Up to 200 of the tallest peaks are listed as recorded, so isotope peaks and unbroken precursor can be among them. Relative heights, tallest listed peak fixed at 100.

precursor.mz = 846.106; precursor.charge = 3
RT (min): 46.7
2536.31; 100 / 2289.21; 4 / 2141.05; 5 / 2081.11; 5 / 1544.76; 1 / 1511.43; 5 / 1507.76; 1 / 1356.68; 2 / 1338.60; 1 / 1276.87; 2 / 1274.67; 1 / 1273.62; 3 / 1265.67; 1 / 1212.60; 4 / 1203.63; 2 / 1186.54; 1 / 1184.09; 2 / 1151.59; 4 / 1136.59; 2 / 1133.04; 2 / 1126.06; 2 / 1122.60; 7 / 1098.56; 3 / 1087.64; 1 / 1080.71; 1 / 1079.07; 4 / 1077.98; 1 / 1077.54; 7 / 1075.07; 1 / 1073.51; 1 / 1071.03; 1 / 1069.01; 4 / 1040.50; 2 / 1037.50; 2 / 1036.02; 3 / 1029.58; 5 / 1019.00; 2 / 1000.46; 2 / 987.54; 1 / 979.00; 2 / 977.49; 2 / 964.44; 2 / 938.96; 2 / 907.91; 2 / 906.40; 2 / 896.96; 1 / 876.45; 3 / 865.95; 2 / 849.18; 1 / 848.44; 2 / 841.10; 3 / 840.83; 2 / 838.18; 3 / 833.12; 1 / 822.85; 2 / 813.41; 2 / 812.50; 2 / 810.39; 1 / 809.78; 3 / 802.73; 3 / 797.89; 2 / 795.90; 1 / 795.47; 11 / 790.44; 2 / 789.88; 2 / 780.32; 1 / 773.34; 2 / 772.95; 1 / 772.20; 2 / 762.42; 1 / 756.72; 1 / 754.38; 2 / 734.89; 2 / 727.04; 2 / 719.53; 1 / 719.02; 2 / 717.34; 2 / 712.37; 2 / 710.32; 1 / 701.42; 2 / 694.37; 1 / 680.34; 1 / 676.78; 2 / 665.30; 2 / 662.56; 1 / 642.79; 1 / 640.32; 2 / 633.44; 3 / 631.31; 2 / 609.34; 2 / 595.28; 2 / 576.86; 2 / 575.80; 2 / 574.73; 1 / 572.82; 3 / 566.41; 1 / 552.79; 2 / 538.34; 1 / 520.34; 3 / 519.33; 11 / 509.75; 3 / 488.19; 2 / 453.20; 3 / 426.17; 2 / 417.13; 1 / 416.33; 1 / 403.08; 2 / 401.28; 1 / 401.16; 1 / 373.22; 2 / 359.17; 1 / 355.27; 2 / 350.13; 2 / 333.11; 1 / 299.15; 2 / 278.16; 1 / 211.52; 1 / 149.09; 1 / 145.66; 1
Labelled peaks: y4 (519.33); b11²⁺ (575.80); b14²⁺ (754.38); b8-H2O (790.44); y6 (795.47); b15²⁺ (797.89); y8 (1029.58); b10 (1037.50); y18-NH3²⁺ (1069.01); y18²⁺ (1077.54); b14 (1507.76); prec (2536.31)
Top candidate: IGVISNSHDNIIEDSFYIPFKK
Est. probability: 90%
Alternatives: none
Elemental formula: C117H178N28O35 | Calculated monoisotopic mass: 2535.3009 Da | Share of listed intensity explained: 43% | Bonds covered: 7 of 21 | Protein's organism: Flavobacterium johnsoniae | Measured neutral mass: 2535.296 Da | Stretches of unproven order: I1-I4, S5-N10, I12-D14, Y17-I18, P19-K22

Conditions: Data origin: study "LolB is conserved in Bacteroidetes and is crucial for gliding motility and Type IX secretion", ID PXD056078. The material is from Flavobacterium johnsoniae. Outer membrane fractions of Flavobacterium johnsoniae wild type and lolA1 or lolB1 deletion strains grown in rich CYE medium were compared by label-free proteomics. The aim was to see which outer membrane proteins and lipoproteins, especially gliding and Type IX secretion components, depend on LolA1 and LolB1. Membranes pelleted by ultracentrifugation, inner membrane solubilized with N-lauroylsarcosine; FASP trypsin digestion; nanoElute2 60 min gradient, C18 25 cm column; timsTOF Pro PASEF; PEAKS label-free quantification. The protease used was trypsin. MS/MS acquired on timsTOF Pro.